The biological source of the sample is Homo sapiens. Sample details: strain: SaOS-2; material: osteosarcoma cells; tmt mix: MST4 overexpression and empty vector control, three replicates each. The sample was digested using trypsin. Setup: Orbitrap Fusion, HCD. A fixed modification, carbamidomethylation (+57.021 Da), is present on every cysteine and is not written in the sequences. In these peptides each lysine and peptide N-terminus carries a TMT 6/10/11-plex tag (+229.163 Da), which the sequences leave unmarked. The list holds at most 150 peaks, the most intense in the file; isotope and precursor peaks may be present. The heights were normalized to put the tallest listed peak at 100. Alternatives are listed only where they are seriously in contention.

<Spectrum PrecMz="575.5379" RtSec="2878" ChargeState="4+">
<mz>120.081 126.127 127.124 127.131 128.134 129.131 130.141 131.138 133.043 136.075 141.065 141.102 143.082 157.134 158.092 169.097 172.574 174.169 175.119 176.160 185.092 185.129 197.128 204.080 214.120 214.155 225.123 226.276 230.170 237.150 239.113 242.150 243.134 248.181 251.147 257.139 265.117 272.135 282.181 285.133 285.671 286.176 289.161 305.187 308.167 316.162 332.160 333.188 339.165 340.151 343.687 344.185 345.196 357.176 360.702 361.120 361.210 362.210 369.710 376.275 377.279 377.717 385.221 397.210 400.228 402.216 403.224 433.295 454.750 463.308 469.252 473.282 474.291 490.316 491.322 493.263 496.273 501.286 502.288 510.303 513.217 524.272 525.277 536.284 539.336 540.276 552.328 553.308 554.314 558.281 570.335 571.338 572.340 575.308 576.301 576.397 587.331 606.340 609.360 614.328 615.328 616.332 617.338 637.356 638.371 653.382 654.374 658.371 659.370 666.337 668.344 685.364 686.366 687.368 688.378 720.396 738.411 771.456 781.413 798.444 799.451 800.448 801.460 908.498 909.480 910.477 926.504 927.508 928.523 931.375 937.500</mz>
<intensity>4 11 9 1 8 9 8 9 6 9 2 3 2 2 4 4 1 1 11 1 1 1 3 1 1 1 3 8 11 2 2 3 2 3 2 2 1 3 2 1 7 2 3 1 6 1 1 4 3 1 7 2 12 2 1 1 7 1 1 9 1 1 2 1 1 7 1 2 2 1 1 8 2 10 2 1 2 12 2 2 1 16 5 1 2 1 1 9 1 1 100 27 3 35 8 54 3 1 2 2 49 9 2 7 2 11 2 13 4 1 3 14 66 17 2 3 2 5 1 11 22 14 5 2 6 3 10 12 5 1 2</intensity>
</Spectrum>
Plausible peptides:
1. MYITCAEYTHFYGGK [0.90]
Modified residues: only the fixed ones; Mass error: +0.3 ppm; Intensity explained: 19%; Cleavages seen: 9 of 14; Protein's organism: Homo sapiens
Peak annotations: y1 at 376.275 | y2 at 433.295 | y3 at 490.316 | y4 at 653.382 | y6 at 937.500 | y6^2 at 469.252 | b1 at 361.210 | b2 at 524.272 | b3 at 637.356 | b4 at 738.411 | y3-17^2 at 237.150 | b4-18 at 720.396 | a2 at 496.273 | a3 at 609.360 | imm(F) at 120.081 | imm(C(cam)) at 133.043 | imm(Y) at 136.075 | cleaved tag at 230.170 | reporter at 126.127 | reporter at 127.124 | reporter at 127.131 | reporter at 128.134 | reporter at 129.131 | reporter at 130.141 | reporter at 131.138 | b1+i at 362.210 | y1+i at 377.279 | y3+i at 491.322 | b2+i at 525.277